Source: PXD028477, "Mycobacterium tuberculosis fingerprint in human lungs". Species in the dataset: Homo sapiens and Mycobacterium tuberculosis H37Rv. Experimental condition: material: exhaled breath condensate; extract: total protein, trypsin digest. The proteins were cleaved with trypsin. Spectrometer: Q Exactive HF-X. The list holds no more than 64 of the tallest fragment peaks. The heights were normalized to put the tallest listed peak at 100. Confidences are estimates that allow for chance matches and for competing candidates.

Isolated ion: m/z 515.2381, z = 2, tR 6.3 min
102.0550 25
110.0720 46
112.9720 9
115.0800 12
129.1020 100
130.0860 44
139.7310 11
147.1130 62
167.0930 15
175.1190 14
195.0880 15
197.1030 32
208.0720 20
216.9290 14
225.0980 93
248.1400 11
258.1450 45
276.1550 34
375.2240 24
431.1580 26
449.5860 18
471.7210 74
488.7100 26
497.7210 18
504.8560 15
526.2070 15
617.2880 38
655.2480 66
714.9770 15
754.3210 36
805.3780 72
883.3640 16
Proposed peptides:
1. AEC[Trioxidation]FRVEK - 0.35
Observed mass: 1028.462 Da
Marked peaks:
| m/z | ion |
|---|---|
| 147.1130 | y1 |
| 276.1550 | y2 |
| 375.2240 | y3 |
| 655.2480 | b5 |
| 754.3210 | b6 |
| 883.3640 | b7 |
| 129.1020 | y1-H2O |
| 130.0860 | y1-NH3 |
| 258.1450 | y2-H2O |
| 102.0550 | imm(E) |